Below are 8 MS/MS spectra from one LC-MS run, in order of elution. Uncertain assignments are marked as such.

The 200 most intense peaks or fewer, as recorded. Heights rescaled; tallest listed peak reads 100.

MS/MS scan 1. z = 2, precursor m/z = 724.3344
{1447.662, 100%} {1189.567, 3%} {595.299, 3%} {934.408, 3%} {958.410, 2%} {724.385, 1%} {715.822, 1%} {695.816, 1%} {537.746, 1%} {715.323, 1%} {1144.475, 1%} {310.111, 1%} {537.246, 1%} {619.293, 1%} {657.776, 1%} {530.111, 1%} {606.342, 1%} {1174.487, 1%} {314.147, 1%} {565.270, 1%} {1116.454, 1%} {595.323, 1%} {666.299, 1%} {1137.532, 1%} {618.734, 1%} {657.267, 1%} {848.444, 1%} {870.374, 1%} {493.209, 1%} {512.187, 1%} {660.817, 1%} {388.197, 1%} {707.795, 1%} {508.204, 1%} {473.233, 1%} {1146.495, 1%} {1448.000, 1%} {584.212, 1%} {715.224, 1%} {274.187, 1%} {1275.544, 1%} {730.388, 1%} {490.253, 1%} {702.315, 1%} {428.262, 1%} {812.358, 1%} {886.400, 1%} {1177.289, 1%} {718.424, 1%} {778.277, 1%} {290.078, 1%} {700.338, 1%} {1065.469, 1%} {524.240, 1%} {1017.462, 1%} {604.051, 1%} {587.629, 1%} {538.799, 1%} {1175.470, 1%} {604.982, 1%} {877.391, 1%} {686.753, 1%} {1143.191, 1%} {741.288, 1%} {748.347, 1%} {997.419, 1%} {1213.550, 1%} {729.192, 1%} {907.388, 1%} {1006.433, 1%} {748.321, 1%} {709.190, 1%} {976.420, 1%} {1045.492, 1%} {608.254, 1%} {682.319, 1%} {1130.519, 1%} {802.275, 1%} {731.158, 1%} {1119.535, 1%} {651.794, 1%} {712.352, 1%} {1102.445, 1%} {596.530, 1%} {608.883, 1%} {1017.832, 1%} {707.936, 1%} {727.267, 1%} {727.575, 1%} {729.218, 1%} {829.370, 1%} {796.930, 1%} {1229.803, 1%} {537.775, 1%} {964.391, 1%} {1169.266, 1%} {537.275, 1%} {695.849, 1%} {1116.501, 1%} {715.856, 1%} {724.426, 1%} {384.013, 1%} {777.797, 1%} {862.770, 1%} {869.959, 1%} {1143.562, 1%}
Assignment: EEVRGEEESEVR (probable, 85%)
Monoisotopic mass: 1446.6587 Da
Backbone bonds with an ion: 7 of 11
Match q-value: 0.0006
Precursor neutral mass: 1446.654 Da
Peak identities: 274.187 y(2), 473.233 y(4)-NH3, 490.253 y(4), 537.246 y(9)-NH3++, 537.746 y(9)-NH3++ iso1, 595.299 y(10)++, 619.293 y(5), 682.319 b(6)-H2O, 700.338 b(6), 715.323 precursor-H2O++, 715.822 precursor-NH3++, 748.347 y(6), 812.358 b(7)-NH3, 829.370 b(7), 877.391 y(7), 934.408 y(8), 958.410 b(8), 1146.495 a(10), 1174.487 b(10), 1189.567 y(10), 1447.662 precursor

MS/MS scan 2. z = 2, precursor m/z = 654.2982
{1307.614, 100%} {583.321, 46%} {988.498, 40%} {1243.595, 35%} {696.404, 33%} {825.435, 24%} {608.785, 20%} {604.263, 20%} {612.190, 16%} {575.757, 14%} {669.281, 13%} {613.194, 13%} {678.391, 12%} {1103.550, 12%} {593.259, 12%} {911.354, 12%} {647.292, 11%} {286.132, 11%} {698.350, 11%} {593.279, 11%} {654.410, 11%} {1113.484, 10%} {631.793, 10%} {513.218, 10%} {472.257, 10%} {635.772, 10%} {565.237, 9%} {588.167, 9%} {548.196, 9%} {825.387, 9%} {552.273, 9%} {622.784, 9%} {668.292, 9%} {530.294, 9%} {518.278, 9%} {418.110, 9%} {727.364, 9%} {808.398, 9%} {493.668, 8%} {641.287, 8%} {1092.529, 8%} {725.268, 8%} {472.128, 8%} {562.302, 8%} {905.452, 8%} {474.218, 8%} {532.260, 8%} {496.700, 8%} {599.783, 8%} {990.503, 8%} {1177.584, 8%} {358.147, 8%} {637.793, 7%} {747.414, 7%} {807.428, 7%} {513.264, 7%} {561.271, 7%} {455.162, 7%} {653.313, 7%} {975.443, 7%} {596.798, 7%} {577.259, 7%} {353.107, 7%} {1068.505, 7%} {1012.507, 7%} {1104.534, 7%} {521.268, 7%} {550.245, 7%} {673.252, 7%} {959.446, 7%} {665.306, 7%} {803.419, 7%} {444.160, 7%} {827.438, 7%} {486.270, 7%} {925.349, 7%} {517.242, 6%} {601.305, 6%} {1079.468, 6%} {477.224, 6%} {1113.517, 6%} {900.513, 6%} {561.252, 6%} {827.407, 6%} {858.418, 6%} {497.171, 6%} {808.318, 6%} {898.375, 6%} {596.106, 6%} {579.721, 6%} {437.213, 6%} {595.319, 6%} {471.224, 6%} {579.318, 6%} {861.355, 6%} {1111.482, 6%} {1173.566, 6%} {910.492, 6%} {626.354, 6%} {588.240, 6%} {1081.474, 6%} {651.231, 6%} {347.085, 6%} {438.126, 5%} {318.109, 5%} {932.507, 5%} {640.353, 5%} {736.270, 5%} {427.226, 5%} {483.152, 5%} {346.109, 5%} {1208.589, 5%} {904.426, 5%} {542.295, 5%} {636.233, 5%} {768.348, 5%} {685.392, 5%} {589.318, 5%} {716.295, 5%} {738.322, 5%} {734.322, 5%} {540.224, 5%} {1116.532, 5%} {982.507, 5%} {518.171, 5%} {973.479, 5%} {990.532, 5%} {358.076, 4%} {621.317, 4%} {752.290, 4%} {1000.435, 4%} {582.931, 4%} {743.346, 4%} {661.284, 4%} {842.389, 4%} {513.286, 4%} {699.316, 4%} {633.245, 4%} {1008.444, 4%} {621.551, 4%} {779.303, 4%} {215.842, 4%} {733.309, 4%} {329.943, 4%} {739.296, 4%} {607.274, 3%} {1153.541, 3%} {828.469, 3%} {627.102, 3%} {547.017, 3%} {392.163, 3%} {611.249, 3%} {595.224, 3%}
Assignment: (cam)-M(ox)DYELAEVHK (probable, 90%)
Monoisotopic mass: 1306.5864 Da
Backbone bonds with an ion: 6 of 9
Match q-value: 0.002
Precursor neutral mass: 1306.582 Da
Peak identities: 437.213 internal-AEVH, 455.162 a(3), 483.152 b(3), 548.196 b(4)-CH4SO, 552.273 y(9)++, 583.321 y(5), 612.190 b(4), 613.194 b(4) iso1, 678.391 y(6)-H2O, 696.404 y(6), 725.268 b(5), 807.428 y(7)-H2O, 808.398 y(7)-NH3, 825.435 y(7), 861.355 b(7)-CH4SO, 925.349 b(7), 988.498 y(8), 1103.550 y(9)

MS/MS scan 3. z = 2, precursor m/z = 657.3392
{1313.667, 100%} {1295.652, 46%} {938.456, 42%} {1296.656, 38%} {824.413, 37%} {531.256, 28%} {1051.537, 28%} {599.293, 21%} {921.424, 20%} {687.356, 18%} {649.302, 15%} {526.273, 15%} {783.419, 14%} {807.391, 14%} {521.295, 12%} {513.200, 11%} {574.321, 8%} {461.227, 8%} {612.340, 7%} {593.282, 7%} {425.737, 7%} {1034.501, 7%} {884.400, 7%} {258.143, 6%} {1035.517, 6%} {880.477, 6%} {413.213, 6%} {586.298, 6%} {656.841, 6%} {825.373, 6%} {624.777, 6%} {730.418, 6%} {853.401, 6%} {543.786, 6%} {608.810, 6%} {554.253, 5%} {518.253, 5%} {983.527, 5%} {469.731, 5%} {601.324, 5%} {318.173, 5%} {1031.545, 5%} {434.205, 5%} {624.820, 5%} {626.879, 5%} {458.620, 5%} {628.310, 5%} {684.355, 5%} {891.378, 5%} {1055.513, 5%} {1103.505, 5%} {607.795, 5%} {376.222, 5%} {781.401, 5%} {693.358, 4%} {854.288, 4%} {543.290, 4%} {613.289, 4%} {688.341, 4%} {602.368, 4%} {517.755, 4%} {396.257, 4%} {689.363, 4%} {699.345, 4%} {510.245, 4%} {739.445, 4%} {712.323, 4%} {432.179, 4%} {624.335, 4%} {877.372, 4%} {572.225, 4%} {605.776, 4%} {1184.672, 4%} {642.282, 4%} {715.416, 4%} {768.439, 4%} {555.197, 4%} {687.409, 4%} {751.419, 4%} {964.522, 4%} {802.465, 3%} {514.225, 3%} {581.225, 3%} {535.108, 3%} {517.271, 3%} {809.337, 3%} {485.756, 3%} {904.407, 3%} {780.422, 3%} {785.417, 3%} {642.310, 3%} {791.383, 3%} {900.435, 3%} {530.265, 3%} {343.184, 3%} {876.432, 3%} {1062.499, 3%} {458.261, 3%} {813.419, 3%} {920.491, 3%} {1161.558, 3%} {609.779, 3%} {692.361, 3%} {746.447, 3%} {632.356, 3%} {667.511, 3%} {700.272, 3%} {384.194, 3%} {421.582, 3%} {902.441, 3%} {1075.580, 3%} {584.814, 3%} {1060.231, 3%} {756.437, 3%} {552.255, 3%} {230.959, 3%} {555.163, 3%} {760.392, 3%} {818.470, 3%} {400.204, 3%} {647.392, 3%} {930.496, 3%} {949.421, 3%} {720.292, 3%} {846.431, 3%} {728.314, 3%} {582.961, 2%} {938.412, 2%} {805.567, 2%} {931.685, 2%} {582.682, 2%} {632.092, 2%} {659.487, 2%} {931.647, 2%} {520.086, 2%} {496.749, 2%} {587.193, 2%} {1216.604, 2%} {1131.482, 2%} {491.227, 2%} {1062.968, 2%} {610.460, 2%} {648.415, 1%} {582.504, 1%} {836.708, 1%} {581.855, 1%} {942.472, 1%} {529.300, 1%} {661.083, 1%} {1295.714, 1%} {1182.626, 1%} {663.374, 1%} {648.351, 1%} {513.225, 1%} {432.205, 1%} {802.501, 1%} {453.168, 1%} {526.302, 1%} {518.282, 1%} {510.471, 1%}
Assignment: VYLNHRPPFGN (secure, 99%)
Monoisotopic mass: 1312.6677 Da
Backbone bonds with an ion: 6 of 10
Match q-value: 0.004
Precursor neutral mass: 1312.664 Da
Peak identities: 376.222 b(3), 434.205 y(4), 469.731 y(8)++, 514.225 y(5)-NH3, 517.755 y(9)-NH3++, 518.253 y(9)-NH3++ iso1, 521.295 internal-LNHR, 526.273 y(9)++, 531.256 y(5), 599.293 y(10)-NH3++, 687.356 y(6), 783.419 b(6), 807.391 y(7)-NH3, 824.413 y(7), 880.477 b(7), 921.424 y(8)-NH3, 938.456 y(8), 1034.501 y(9)-NH3, 1051.537 y(9), 1313.667 precursor

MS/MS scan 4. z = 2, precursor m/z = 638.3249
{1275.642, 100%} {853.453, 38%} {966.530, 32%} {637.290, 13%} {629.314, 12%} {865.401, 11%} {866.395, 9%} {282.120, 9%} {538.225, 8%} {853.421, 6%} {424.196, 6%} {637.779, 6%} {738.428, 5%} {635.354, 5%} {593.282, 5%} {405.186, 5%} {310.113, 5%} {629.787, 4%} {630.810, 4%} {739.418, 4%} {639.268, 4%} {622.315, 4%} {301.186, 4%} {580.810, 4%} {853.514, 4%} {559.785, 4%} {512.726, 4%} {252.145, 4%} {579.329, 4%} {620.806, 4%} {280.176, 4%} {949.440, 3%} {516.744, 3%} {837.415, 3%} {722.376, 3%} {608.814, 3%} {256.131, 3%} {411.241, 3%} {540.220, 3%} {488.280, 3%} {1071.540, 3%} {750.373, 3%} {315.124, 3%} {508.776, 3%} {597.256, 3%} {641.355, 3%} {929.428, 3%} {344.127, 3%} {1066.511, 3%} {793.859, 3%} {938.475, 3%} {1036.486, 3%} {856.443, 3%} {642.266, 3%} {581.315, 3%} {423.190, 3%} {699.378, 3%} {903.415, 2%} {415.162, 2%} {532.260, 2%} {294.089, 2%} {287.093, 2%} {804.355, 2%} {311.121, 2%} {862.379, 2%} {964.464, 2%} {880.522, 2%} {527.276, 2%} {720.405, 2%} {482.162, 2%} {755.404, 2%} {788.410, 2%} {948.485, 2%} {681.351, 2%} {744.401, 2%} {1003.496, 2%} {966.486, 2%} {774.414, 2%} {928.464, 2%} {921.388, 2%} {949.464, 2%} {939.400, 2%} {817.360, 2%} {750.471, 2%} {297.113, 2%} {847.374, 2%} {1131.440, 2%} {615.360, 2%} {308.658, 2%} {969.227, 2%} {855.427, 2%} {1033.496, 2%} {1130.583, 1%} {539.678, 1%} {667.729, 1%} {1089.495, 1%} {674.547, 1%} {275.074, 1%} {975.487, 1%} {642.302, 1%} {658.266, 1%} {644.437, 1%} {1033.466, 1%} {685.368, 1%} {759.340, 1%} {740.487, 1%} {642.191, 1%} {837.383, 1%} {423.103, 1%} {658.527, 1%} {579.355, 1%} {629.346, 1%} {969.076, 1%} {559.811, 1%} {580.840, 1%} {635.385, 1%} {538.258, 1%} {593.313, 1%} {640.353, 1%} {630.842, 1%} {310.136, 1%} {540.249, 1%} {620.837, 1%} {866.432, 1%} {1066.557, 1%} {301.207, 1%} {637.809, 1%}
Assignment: DH(cam)LDVLDVHR (favoured, 65%)
Precursor neutral mass: 1274.635 Da
Peak identities: 282.120 a(2), 310.113 b(2), 405.186 b(3)-H2O, 411.241 y(3), 423.190 b(3), 424.196 b(7)-H2O++, 538.225 b(4), 580.810 y(9)++, 581.315 y(9)++ iso1, 629.314 precursor-H2O++, 720.405 y(6)-H2O, 722.376 a(6), 738.428 y(6), 750.373 b(6), 847.374 b(7)-H2O, 853.453 y(7), 865.401 b(7), 964.464 b(8), 966.530 y(8), 1275.642 precursor

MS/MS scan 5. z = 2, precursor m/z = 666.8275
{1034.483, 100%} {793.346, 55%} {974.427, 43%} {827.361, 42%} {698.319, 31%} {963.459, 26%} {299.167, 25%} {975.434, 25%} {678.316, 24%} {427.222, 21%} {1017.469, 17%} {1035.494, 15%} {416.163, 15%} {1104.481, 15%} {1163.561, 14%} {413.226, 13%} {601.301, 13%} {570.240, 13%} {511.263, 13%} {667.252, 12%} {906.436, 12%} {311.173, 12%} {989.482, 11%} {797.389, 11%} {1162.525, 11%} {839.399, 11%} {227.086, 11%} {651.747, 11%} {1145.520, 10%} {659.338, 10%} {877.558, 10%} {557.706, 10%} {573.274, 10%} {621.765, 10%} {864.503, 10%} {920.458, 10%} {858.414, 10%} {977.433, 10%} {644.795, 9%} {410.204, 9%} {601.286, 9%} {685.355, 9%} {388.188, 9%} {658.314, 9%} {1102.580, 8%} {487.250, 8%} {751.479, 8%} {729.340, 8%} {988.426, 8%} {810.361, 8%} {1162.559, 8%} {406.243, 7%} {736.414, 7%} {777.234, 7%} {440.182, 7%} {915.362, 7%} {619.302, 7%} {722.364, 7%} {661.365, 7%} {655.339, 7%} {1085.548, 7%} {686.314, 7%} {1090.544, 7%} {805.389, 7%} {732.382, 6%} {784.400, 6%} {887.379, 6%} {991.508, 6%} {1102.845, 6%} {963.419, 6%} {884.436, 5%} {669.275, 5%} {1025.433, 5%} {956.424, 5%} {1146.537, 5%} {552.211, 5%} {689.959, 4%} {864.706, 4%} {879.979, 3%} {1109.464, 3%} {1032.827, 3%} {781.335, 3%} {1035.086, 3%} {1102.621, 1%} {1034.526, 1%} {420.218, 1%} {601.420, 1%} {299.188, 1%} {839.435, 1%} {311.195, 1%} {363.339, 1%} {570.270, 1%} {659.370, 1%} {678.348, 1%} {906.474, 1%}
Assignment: (cam)-LQAGIDLC(cam)ETR (probable, 85%)
Monoisotopic mass: 1331.6504 Da
Backbone bonds with an ion: 6 of 10
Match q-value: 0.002
Precursor neutral mass: 1331.640 Da
Peak identities: 299.167 b(2), 388.188 y(3)-NH3, 410.204 b(4)-NH3, 427.222 b(4), 573.274 y(10)-NH3++, 655.339 b(6), 658.314 precursor-NH3++, 678.316 y(5), 793.346 y(6), 906.436 y(7), 963.459 y(8), 1017.469 y(9)-NH3, 1034.483 y(9), 1035.494 y(9) iso1, 1145.520 y(10)-NH3, 1162.559 y(10)

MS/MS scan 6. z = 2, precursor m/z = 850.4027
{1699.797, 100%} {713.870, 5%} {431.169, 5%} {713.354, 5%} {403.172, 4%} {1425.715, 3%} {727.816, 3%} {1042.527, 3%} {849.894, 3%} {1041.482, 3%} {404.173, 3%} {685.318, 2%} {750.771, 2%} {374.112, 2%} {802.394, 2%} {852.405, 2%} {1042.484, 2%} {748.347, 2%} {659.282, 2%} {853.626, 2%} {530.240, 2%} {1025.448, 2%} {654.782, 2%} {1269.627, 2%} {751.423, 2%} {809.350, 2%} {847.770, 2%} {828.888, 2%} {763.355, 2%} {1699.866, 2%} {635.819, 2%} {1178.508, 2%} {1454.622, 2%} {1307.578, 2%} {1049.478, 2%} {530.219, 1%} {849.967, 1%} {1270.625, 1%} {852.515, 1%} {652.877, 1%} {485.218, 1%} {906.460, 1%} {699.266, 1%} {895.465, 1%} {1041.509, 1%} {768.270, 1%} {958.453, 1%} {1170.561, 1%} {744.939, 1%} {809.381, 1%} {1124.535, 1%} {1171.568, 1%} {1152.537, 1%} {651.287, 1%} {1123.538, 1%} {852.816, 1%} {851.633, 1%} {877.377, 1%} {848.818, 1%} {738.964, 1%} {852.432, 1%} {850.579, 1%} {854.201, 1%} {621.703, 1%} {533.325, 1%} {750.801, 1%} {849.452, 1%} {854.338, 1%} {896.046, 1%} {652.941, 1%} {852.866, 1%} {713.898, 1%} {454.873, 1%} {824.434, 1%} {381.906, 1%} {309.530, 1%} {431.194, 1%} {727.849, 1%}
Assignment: (cam)-GC(cam)GVVEFKDEEFVK (favoured, 70%)
Precursor neutral mass: 1698.791 Da
Peak identities: 403.172 a(4), 431.169 b(4), 530.240 b(5), 659.282 b(6), 713.354 y(12)++, 727.816 b(12)++, 748.347 y(6)-H2O, 1041.509 y(8), 1049.478 b(9), 1152.537 y(9)-H2O, 1170.561 y(9), 1171.568 y(9) iso1, 1178.508 b(10), 1269.627 y(10), 1270.625 y(10) iso1, 1307.578 b(11), 1425.715 y(12), 1454.622 b(12), 1699.797 precursor

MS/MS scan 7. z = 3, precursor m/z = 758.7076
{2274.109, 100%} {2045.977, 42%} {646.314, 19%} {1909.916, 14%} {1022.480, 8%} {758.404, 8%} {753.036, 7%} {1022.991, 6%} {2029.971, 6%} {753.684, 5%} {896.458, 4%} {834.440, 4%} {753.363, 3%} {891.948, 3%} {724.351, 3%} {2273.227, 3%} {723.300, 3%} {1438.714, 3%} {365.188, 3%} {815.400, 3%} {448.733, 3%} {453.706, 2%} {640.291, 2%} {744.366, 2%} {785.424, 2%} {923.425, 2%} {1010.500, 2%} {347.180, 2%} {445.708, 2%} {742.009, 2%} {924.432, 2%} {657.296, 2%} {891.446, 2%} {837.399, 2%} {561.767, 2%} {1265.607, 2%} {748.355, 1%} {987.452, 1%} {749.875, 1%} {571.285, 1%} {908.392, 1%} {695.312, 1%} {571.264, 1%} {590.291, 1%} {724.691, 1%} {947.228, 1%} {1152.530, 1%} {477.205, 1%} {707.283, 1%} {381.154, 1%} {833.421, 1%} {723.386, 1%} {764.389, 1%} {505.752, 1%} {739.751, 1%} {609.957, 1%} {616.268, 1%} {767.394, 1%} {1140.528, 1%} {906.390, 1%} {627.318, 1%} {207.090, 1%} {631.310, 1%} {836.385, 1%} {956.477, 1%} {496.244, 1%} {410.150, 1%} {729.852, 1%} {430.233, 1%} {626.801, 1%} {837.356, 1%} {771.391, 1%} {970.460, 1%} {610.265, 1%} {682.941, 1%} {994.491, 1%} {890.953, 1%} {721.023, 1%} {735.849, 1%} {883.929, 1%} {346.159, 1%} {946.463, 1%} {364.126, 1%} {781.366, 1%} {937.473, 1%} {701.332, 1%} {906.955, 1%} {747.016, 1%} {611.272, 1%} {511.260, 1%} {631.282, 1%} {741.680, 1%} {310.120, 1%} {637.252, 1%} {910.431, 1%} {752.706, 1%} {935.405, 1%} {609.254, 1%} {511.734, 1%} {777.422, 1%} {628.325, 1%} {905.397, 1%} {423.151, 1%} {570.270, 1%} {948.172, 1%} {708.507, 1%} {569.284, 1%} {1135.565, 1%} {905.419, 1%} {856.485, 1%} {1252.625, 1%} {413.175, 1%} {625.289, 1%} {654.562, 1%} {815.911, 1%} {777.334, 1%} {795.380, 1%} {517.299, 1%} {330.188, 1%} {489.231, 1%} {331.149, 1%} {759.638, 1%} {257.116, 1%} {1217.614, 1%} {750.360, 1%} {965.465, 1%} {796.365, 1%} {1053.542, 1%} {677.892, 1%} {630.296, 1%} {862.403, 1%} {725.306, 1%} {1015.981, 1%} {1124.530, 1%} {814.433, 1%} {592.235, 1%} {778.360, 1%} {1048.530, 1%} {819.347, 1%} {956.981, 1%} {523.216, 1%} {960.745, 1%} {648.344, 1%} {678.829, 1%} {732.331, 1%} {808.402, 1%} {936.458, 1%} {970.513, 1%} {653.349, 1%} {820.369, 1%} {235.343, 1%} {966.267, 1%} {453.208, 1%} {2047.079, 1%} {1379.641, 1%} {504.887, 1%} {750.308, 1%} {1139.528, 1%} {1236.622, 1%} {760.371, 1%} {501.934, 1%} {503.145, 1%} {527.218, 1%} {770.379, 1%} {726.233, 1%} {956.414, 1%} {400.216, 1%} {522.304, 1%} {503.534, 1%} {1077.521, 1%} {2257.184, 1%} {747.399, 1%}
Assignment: NLHEDNLSVIENHLGDLEGR (favoured, 75%)
Precursor neutral mass: 2273.101 Da
Peak identities: 347.180 b(3)-H2O, 365.188 b(3), 448.733 y(8)++, 453.208 b(8)-H2O++, 453.706 b(8)-NH3++, 477.205 b(4)-NH3, 505.752 y(9)++, 561.767 y(10)-NH3++, 570.270 y(10)++, 571.285 y(5)-H2O, 592.235 b(5)-NH3, 609.254 b(5), 646.314 y(6), 695.312 a(6), 723.300 b(6), 752.706 precursor-H2O+++, 753.036 precursor-NH3+++, 767.394 y(14)-H2O++, 819.347 b(7)-NH3, 833.421 y(15)++, 836.385 b(7), 890.953 y(16)++, 896.458 y(8), 905.397 b(8)-H2O, 906.390 b(8)-NH3, 923.425 b(8), 924.432 b(8) iso1, 946.463 y(17)-H2O++, 994.491 a(9), 1010.500 y(9), 1022.480 b(9), 1135.565 b(10), 1139.528 y(10), 1252.625 y(11), 1438.714 y(13), 1909.916 y(17), 2029.971 y(18)-NH3, 2274.109 precursor

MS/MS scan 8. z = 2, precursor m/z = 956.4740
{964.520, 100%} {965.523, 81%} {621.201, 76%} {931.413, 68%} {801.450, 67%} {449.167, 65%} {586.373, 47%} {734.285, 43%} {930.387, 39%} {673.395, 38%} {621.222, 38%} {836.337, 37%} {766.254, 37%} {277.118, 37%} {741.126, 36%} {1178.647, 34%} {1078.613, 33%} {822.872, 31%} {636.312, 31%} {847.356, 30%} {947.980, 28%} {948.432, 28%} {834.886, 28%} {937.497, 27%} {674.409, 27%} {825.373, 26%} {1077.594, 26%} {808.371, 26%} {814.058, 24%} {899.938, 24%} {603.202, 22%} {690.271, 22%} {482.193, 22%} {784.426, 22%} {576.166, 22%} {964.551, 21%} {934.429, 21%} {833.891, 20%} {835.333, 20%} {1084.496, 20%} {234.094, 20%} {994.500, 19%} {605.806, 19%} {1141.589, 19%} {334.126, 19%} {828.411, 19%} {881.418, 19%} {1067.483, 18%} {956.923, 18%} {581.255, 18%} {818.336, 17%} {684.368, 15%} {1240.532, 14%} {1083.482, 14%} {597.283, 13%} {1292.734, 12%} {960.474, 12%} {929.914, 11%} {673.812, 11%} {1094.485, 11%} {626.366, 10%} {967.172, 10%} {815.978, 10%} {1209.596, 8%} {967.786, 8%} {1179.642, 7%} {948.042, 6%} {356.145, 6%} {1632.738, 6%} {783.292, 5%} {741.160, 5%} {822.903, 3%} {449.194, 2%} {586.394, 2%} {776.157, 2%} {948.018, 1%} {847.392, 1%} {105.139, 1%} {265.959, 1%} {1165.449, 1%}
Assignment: (cam)-FEDGDLTLYQSNAILR (uncertain, 45%); alternatively FED(cam)GDLTLYQSNAILR (outside chance, 25%)
The site of the modification is ambiguous.
Precursor neutral mass: 1910.933 Da
Peak identities for the first candidate: 449.167 b(3), 586.373 y(5), 603.202 b(5)-H2O, 621.222 b(5), 673.395 y(6), 734.285 b(6), 784.426 y(7)-NH3, 801.450 y(7), 835.333 b(7), 947.980 precursor-NH3++, 948.432 b(8), 964.520 y(8), 965.523 y(8) iso1, 1077.594 y(9), 1178.647 y(10), 1179.642 y(10) iso1

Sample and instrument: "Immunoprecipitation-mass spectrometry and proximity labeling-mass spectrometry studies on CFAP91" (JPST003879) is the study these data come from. Source species: Mus musculus. Recorded for this sample: method: nanoLC-MS/MS, timsTOF Pro. Enzyme used for proteolysis: trypsin.